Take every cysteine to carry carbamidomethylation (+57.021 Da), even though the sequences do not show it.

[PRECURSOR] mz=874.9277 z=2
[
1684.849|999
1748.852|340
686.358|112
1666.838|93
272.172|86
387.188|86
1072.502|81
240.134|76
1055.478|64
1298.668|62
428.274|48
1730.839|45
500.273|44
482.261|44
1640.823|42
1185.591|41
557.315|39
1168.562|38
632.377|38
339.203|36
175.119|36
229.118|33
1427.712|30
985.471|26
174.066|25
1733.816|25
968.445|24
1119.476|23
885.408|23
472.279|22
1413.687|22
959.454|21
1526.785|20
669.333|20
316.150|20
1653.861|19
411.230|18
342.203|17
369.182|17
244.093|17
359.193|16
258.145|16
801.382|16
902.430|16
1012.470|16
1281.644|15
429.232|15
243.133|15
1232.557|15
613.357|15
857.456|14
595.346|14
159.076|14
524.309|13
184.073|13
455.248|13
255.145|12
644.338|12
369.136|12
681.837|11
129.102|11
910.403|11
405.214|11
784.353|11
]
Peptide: ASVELLSM[Oxidation]TDEERPR, probability 99%
Calculated mass: 1747.8411 Da; Matched intensity: 47%; Backbone bonds with an ion: 12 of 14
Fragment assignments: 1748.852 is prec, 686.358 is y5, 272.172 is y2, 387.188 is b4, 1072.502 is y9-64, 240.134 is b3-18, 1298.668 is y11-64, 428.274 is y3, 500.273 is b5, 482.261 is b5-18, 1185.591 is y10-64, 557.315 is y4, 175.119 is y1, 1427.712 is y12-64, 985.471 is y8-64, 1119.476 is y9-17, 885.408 is y7-17, 472.279 is a5, 1413.687 is b13-64, 1526.785 is y13-64, 669.333 is y5-17, 316.150 is SVE internal, 342.203 is VEL internal, 359.193 is a4, 258.145 is b3, 801.382 is y6, 902.430 is y7, 429.232 is SVEL internal, 1232.557 is y10-17, 613.357 is b6, 595.346 is b6-18, 159.076 is b2, 255.145 is y2-17, 681.837 is y11^2, 784.353 is y6-17

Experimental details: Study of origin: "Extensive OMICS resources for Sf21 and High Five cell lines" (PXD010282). Species in the dataset: Spodoptera frugiperda and Trichoplusia ni. Sample conditions: strain: Sf21; material: cells; extract: tryptic peptides, high pH reversed-phase prefractionated; method: MaxQuant Andromeda peak list, HCD FTMS. Digestion enzyme: trypsin. The peak lists were processed by MaxQuant, which moves fragments of known charge to their 1+ m/z.